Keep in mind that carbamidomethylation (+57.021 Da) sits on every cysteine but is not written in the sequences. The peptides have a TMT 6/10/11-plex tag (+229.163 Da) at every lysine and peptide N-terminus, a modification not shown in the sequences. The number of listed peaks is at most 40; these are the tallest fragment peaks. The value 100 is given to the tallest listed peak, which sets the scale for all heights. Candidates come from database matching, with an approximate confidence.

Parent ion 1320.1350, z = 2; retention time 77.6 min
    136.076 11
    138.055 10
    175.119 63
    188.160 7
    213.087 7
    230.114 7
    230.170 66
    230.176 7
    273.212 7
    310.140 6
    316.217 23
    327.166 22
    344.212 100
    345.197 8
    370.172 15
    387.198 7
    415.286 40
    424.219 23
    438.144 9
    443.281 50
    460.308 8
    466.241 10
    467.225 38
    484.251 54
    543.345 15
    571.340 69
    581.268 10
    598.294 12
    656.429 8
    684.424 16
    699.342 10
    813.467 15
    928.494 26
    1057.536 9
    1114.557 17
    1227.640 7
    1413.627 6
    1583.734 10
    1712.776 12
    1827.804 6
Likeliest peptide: NVQLEDEGIYNCYITNPPDR - 99%
Modifications: only the fixed ones; Elemental formula: C111[13C]4H176N29[15N]O39S; Calculated monoisotopic mass: 2638.2536 Da; Precursor mass error: +0.7 ppm; Share of listed intensity explained: 84%; Bonds covered: 14 of 19; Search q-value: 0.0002; From protein: Sodium channel regulatory subunit beta-2 (Scn2b, Q56A07); Position in protein: 116-135; Organism: Mus musculus; Residues the ladder does not order: Y10-I14, P18-D19
Peaks accounted for:
immonium Y: 136.076
y1: 175.119
internal-PD: 213.087
cleaved tag: 230.170
internal-PPD: 310.140
a1: 316.217
b1: 344.212
y3-NH3: 370.172
y3: 387.198
a2: 415.286
internal-YNC: 438.144
b2: 443.281
y4-H2O: 466.241
y4-NH3: 467.225
y4: 484.251
a3: 543.345
b3: 571.340
y5-NH3: 581.268
y5: 598.294
a4: 656.429
b4: 684.424
y6: 699.342
b5: 813.467
b6: 928.494
b7: 1057.536
b8: 1114.557
b9: 1227.640

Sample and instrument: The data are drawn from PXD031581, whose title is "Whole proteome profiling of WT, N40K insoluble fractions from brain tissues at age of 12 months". The material is from Mus musculus. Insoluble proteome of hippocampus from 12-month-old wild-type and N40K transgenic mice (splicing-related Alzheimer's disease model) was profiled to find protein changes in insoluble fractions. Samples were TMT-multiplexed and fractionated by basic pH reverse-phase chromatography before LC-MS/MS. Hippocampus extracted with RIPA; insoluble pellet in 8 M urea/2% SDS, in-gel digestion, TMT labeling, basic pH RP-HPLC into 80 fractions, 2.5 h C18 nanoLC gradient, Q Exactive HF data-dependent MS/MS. The sample: run type: fraction series; material: hippocampus; time: 12 months of age; extract: RIPA-insoluble fraction (8 M urea, 2% SDS); tmt mix: wild type and N40K transgenic; fraction: 30. Protease for the digest: trypsin. Fragmentation was carried out by HCD, with Q Exactive HF as the instrument.